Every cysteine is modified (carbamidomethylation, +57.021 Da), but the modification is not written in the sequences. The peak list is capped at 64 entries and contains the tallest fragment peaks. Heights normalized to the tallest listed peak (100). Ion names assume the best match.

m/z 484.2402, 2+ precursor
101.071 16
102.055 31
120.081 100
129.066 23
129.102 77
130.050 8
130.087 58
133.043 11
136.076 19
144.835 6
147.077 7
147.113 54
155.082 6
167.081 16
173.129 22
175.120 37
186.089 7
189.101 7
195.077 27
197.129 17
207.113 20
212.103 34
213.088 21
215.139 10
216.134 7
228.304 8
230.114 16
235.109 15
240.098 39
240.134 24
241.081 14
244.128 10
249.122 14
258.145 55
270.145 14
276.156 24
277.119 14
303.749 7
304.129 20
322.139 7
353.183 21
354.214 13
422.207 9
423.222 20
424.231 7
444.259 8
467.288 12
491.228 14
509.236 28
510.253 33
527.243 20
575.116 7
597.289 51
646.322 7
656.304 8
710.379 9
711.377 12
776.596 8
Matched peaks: 147.113 (y1) | 276.156 (y2) | 423.222 (y3) | 510.253 (y4) | 597.289 (y5) | 710.379 (y6) | 129.102 (y1-H2O) | 130.087 (y1-NH3) | 258.145 (y2-H2O) | 240.098 (b2-H2O) | 241.081 (b2-NH3) | 353.183 (b3-H2O) | 527.243 (b5-H2O) | 101.071 (a1) | 230.114 (a2) | 207.113 (int. SF-CO) | 235.109 (int. SF) | 249.122 (int. FE-CO) | 277.119 (int. FE) | 304.129 (int. SSF-H2O) | 322.139 (int. SSF) | 102.055 (imm. E) | 120.081 (imm. F)
Best candidate: QELSSFEK
ID confidence: almost certain, 99%
Mods: none | Molecular formula: C42H66N10O16 | Calculated mass: 966.4658 Da | Error: +0.0 ppm | Backbone bonds with an ion: 6 of 7 | Precursor neutral mass: 966.466 Da | Residues whose order the peaks leave open: Q1-E2

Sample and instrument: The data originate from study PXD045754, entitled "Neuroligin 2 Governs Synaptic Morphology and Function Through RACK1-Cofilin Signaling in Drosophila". Material from Drosophila melanogaster was analysed. The study asks how Drosophila Neuroligin 2 (DNlg2) controls F-actin assembly at the neuromuscular junction. Mass spectrometry was used to find DNlg2-interacting proteins. One experiment used GFP-Trap pull-down of EGFP-tagged DNlg2 against a GFP-only control. The other used GST pull-downs of the extracellular and intracellular DNlg2 fragments incubated with adult fly head lysate. The sample: extract: affinity pull-down. Digestion protease: trypsin. Instrument: Q Exactive, HCD.